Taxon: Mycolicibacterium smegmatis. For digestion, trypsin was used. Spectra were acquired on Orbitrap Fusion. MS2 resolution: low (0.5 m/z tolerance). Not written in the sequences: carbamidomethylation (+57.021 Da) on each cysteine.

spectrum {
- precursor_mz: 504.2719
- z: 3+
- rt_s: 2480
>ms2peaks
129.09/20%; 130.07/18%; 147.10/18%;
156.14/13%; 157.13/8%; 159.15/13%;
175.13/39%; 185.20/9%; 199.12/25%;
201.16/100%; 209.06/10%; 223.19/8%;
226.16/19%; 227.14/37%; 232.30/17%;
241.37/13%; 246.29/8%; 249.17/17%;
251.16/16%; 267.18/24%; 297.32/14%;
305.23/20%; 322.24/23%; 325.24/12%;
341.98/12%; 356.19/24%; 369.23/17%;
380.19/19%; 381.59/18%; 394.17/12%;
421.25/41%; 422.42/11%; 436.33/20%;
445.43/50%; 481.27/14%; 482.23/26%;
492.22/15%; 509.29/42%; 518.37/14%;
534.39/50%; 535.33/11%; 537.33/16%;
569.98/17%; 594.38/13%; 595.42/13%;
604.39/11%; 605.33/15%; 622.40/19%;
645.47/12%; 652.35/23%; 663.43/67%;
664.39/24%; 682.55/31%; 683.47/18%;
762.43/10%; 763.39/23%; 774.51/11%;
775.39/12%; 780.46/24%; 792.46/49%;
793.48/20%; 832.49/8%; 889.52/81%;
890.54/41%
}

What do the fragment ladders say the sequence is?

At charge 3+, a precursor m/z of 504.2719 gives a neutral mass of 1509.794 Da.

y series | from C-terminus | start H2O + H+ (19.018):
y1 175.13: +156.11 = R
y2 322.24: +147.11 = F
y3 421.25: +99.01 = V
y4 534.39: +113.14 = L/I
y5 663.43: +129.04 = E
y6 792.46: +129.03 = E
y7 889.52: +97.06 = P
Intact peptide (MH+) less the final y ion: 621.28 = a gap (residues unknown)

b ladder (N-terminus first), start = proton (1.007):
b ion 509.29: +508.28 = a gap (residues unknown)
b ion 622.40: +113.11 = L/I

Result: {508.28}LPEELVFR, incomplete where a mass is shown. Read L as L or I.

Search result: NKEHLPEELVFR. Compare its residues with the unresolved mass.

508.28: NKEH, 508.239 by calculation
Total: 1509.794 Da calculated, 1509.794 Da from the precursor.

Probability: 99%
Fragment matches: 175.13 y(1), 322.24 y(2), 421.25 y(3), 534.39 y(4), 663.43 y(5), 792.46 y(6), 889.52 y(7), 445.43 y(7)(2+), 509.29 b(4), 622.40 b(5), 305.23 y(2)-NH3, 226.16 b(2)-NH3, 492.22 b(4)-NH3, 604.39 b(5)-H2O, 605.33 b(5)-NH3, 594.38 a(5), 422.42 y(3) M+1, 535.33 y(4) M+1, 664.39 y(5) M+1, 793.48 y(6) M+1, 890.54 y(7) M+1